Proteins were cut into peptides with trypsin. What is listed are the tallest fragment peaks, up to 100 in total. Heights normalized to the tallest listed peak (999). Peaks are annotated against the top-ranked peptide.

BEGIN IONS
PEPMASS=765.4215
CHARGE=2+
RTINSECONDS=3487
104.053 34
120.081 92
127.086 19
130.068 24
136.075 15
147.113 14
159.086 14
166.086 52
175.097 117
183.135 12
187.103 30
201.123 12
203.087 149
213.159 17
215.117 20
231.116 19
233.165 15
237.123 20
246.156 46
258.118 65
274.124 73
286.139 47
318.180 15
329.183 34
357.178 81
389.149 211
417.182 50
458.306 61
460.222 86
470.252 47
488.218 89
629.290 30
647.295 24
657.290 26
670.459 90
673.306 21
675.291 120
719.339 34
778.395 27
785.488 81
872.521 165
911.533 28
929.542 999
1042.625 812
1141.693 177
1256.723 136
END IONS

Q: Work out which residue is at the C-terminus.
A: Arginine, R.

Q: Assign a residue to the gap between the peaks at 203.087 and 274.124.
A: The observed gap, 71.037, agrees with the residue mass of alanine (A), 71.037.

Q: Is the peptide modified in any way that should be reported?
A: Modifications to report: none.

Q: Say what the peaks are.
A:
  246.16 y2+ +AR
  458.31 y4+ +LV
  670.46 y6+ +LV
  785.49 y7+ +D
  872.52 y8+ +S
  929.54 y9+ +G
  1042.63 y10+ +L
  1141.69 y11+ +V
  1256.72 y12+ +D
  203.09 b2+ +MA
  274.12 b3+ +A
  389.15 b4+ +D
  488.22 b5+ +V
  911.53 y9-H2O+
  460.22 a5+
  213.16 internal-VL
  286.14 internal-ADV
  357.18 internal-AADV
  104.05 imm M

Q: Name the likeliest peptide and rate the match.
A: MAADVLGSDLVLVAR
Confidence: near certain, 99%

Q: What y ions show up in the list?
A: y2, y4, y6, y7, y8, y9, y10, y11 and y12.

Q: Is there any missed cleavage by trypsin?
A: Missed cleavages: none.

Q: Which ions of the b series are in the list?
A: b2, b3, b4 and b5.

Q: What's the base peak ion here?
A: The ion y9+ accounts for m/z 929.542: the last 9 residues (GSDLVLVAR), charge 1+.